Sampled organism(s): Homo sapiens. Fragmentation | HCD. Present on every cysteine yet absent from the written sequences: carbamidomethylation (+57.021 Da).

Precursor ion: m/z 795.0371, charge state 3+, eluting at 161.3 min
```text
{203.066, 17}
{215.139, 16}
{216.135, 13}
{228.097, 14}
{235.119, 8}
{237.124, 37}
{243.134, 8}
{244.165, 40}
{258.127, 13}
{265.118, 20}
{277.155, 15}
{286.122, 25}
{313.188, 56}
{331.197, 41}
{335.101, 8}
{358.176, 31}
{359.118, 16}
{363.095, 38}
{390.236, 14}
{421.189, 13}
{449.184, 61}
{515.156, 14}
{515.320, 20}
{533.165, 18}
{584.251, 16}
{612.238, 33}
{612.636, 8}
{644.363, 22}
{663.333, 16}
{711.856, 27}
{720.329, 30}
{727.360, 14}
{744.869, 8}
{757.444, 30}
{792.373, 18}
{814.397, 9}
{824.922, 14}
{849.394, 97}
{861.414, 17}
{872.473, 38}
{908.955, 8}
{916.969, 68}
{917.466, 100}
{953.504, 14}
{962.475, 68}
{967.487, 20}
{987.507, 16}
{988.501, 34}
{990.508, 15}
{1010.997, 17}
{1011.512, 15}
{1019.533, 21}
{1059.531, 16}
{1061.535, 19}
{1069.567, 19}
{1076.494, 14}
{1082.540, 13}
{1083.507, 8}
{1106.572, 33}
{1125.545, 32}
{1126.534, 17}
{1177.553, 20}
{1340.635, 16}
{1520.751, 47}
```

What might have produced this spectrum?
SDCSTPSKPTSESFDLELASPK
ID confidence: almost certain, 99%

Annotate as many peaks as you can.
mz,ion
203.066,b2
244.165,y2
313.188,y3-H2O
331.197,y3
335.101,a3
363.095,b3
515.320,y5
533.165,b5-H2O
644.363,y6
757.444,y7
824.922,y15++
872.473,y8
916.969,y17++
917.466,y17++ isotope
967.487,y18++
1010.997,y19++
1019.533,y9
1106.572,y10
1520.751,y14

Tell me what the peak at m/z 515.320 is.
The peak at m/z 515.320 is y5: the last 5 residues (LASPK), charge 1+.

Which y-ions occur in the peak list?
y2, y3, y5, y6, y7, y8, y9, y10, y14, y15, y17, y18 and y19.

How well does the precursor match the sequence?
Compared with the calculated m/z (795.0372), the error amounts to -0.1 ppm.